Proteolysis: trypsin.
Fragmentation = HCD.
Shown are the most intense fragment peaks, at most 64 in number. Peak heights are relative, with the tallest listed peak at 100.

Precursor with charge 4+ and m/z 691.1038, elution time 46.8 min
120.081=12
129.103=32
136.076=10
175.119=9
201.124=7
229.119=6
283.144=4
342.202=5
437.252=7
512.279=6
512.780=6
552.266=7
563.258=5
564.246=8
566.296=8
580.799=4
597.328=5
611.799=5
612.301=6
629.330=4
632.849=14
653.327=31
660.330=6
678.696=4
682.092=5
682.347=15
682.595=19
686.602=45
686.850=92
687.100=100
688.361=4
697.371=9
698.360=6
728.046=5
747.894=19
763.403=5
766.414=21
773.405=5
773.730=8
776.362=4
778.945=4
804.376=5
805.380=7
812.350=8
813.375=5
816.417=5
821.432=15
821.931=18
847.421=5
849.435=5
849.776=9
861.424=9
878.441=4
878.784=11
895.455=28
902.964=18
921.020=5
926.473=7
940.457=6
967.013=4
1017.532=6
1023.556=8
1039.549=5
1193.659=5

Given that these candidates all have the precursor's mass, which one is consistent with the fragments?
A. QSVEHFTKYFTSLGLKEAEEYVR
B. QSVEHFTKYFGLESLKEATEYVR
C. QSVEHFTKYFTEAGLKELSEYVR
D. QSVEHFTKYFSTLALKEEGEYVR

Answer C: QSVEHFTKYFTEAGLKELSEYVR.

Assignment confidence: 99%
Annotation:
- 120.081: immonium F
- 136.076: immonium Y
- 175.119: y1
- 201.124: int LS
- 229.119: int VE
- 437.252: y3
- 512.279: y8++
- 512.780: y8++ isotope
- 552.266: b9-NH3++
- 563.258: b5-H2O
- 564.246: b5-NH3
- 566.296: y4
- 597.328: y10++
- 632.849: y11++
- 653.327: y5
- 678.696: y17+++
- 686.602: parent-H2O++++
- 686.850: parent-NH3++++
- 687.100: parent-NH3++++ isotope
- 688.361: y12-H2O++
- 697.371: y12++
- 747.894: y13++
- 766.414: y6
- 773.405: y19+++
- 776.362: b13-NH3++
- 804.376: b14-H2O++
- 812.350: b7-NH3
- 813.375: b14++
- 816.417: y20+++
- 821.432: y14++
- 821.931: y14++ isotope
- 849.435: y21+++
- 849.776: y21+++ isotope
- 861.424: b15-NH3++
- 878.441: y22+++
- 895.455: y7
- 902.964: y15++
- 940.457: b8-NH3
- 967.013: y16++
- 1017.532: y17++
- 1023.556: y8
- 1193.659: y10